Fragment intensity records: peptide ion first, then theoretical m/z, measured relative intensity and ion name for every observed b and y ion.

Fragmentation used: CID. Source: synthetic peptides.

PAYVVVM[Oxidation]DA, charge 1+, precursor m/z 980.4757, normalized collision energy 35
332.160 12 b3
352.117 5 y3
431.229 35 b4
451.186 7 y4
530.297 81 b5
550.254 15 y5
629.366 74 b6
649.323 10 y6
776.401 61 b7
812.386 17 y7
891.428 100 b8

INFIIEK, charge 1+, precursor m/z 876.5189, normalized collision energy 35
276.155 3 y2
375.203 100 b3
389.239 39 y3
488.287 71 b4
502.324 15 y4
601.371 21 b5
649.392 29 y5
730.413 16 b6
763.435 8 y6

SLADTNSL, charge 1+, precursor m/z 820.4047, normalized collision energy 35
333.177 3 y3
387.187 10 b4
434.225 10 y4
488.235 38 b5
549.251 30 y5
602.278 84 b6
620.289 44 y6
689.310 100 b7
733.373 1 y7

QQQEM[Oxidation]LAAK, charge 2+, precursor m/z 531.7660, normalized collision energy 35
201.639 3 y4^2
218.150 29 y2
257.124 6 b2
275.157 2 y5^2
289.187 31 y3
339.678 2 y6^2
385.183 14 b3
402.271 30 y4
403.707 42 y7^2
467.737 6 y8^2
514.226 100 b4
549.307 33 y5
661.261 3 b5
678.349 43 y6
774.345 1 b6
806.408 31 y7
845.382 4 b7
916.419 6 b8
934.466 3 y8

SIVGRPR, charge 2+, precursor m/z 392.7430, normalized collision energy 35
175.119 50 y1
201.123 50 b2
292.685 100 y5^2
349.227 50 y6^2
485.294 100 y4
584.363 100 y5

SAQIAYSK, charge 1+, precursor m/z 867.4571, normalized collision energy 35
287.135 21 b3
397.208 71 y3
400.219 17 b4
468.245 100 y4
471.256 93 b5
581.329 39 y5
634.320 77 b6
709.388 40 y6
721.352 65 b7
780.425 23 y7

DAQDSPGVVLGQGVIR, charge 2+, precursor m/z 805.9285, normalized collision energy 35
288.203 5 y2
315.130 3 b3
387.271 3 y3
430.157 6 b4
444.293 17 y4
470.801 3 y9^2
499.311 5 y10^2
517.189 32 b5
547.838 9 y11^2
572.352 11 y5
591.354 6 y12^2
614.242 6 b6
629.373 52 y6
648.867 5 y13^2
671.263 8 b7
712.896 20 y14^2
742.457 52 y7
748.415 14 y15^2
770.332 58 b8
841.525 57 y8
869.400 32 b9
940.594 6 y9
982.484 31 b10
997.615 11 y10
1039.505 9 b11
1094.668 100 y11
1167.564 14 b12
1181.700 17 y12
1224.585 3 b13
1296.727 11 y13
1323.654 8 b14
1436.738 11 b15

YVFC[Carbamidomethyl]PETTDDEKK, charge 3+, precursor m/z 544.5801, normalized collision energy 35
263.139 7 b2
531.751 6 y9^2
611.766 5 y10^2
685.301 100 y11^2
735.352 6 y6
1062.495 3 y9

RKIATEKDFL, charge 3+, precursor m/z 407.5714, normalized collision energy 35
132.102 21 y1
235.166 13 b4^2
279.170 13 y2
285.203 13 b2
350.211 4 b6^2
376.695 13 y6^2
398.287 23 b3
414.259 9 b7^2
469.325 15 b4
471.772 47 b8^2
522.292 19 y4
545.306 100 b9^2
651.335 19 y5
699.415 4 b6
752.383 13 y6